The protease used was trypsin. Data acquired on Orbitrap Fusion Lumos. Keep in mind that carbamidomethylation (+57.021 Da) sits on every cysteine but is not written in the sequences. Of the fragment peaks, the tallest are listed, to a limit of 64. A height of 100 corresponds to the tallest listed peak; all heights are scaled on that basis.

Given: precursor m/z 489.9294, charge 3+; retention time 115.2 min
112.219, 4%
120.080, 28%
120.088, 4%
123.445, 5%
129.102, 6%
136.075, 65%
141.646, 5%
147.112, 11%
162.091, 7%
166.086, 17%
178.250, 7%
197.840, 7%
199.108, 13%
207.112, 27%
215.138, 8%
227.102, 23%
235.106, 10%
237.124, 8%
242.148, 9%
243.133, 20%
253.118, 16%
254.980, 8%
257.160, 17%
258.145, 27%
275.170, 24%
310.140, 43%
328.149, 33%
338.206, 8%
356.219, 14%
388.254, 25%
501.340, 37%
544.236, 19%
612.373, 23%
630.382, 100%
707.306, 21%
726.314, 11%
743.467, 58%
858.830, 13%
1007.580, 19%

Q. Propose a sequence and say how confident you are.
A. FSPETYLELLQK
ID confidence: secure, 99%

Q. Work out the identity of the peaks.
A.
120.080 immonium F
129.102 y1-H2O
136.075 immonium Y
147.112 y1
199.108 int. PE-CO
207.112 a2
215.138 int. LE-CO
227.102 int. PE
235.106 b2
242.148 int. LQ
243.133 int. LE
257.160 y2-H2O
258.145 y2-NH3
275.170 y2
310.140 int. PET-H2O
328.149 int. PET
338.206 int. LEL-H2O
356.219 int. LEL
388.254 y3
501.340 y4
544.236 b5-H2O
612.373 y5-H2O
630.382 y5
707.306 b6-H2O
743.467 y6
1007.580 y8

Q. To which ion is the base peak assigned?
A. The ion y5 gives the peak at m/z 630.382; it corresponds to the last 5 residues (ELLQK), charge 1+.

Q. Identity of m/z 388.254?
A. The peak at m/z 388.254 comes from y3, that is, the last 3 residues (LQK), charge 1+.

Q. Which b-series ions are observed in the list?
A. b2.

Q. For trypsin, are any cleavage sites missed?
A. There are none.